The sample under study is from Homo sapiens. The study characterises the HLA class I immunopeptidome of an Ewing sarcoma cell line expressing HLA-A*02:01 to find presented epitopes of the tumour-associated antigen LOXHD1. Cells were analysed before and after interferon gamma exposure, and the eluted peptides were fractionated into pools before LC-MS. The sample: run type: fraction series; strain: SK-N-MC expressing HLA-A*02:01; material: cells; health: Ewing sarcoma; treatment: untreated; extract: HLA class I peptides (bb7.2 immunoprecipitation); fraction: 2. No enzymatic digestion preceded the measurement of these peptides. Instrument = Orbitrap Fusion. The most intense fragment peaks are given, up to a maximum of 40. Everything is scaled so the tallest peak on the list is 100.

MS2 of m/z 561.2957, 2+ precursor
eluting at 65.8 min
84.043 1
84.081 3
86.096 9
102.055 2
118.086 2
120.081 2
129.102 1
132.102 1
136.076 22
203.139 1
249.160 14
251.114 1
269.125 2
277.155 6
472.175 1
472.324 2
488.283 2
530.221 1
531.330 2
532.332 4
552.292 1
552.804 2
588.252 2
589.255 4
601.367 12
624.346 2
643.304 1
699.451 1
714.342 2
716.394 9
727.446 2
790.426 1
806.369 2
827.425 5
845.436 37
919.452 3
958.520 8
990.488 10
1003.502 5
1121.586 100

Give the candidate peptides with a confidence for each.
YLEDERIAL (99%)

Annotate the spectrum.
immonium E-H2O 84.043, immonium L/I 86.096, immonium E 102.055, y_1 132.102, immonium Y 136.076, y_2 203.139, a_2 249.160, b_2 277.155, y_4 472.324, internal EDER 530.221, parent-H2O++ 552.292, y_5 601.367, y_6 716.394, b_6 806.369, y_7-H2O 827.425, y_7 845.436, b_7 919.452, y_8 958.520, b_8 990.488, parent 1121.586